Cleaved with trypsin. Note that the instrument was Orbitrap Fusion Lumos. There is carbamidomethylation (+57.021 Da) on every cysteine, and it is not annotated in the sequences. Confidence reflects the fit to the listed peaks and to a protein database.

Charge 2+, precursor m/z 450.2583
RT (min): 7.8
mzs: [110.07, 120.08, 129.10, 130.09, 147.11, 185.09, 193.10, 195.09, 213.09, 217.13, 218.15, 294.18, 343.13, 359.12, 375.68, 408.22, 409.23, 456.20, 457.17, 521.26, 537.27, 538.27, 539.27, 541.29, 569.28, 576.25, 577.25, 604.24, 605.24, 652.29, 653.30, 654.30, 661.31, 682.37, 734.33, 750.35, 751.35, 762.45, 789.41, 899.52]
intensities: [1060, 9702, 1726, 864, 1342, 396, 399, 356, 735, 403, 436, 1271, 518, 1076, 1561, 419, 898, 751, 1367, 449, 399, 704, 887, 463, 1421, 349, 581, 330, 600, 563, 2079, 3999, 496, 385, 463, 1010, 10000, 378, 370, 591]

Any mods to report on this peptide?
No, none.

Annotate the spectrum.
y_1 +K (147.11); y_2 +A (218.15); y_7 (762.45); b_2 +HG (195.09); b_4 +FN (456.20); b_5 +L (569.28); b_6 +L (682.37); y_1-H2O (129.10); y_1-NH3 (130.09); a_5 (541.29); precursor (899.52); immonium H (110.07); immonium F (120.08)

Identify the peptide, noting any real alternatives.
HGFNLLAK 0.99

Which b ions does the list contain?
b2, b4, b5 and b6.

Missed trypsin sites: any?
Zero missed sites.

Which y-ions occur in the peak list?
y1, y2 and y7.

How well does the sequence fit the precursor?
Against the calculated m/z of 450.2585, the error is -0.5 ppm.